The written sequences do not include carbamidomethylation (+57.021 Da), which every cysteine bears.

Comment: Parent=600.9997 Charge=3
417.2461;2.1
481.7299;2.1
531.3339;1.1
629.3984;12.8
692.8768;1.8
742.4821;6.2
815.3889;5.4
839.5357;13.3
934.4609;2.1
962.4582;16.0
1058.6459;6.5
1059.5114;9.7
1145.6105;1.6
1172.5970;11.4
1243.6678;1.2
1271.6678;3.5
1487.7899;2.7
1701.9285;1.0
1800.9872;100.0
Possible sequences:
1) VK(hib)DRDDFPIVLVGNK - 90%
Error: -0.5 ppm
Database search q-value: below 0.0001
From protein: Ras-related protein R-Ras (Rras, P10833)
Species: Mus musculus
Stretches of unproven order: D3-D6, V12-K15
Marked peaks: 417.2461 y4, 629.3984 y6, 742.4821 y7, 839.5357 y8, 1487.7899 y13, 1701.9285 y14, 815.3889 b6, 962.4582 b7, 481.7299 b7^2, 1059.5114 b8, 1172.5970 b9, 1271.6678 b10, 692.8768 b11^2, 934.4609 a7, 1243.6678 a10, 1800.9872 parent

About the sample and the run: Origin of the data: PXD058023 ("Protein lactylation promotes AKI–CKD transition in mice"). This sample is of Mus musculus origin. Recorded for this sample: material: kidney. Peptides were generated by digestion with trypsin. The peptides were measured on timsTOF Pro. Processing: isotope clusters collapsed and converted to charge 1; other peaks left as measured.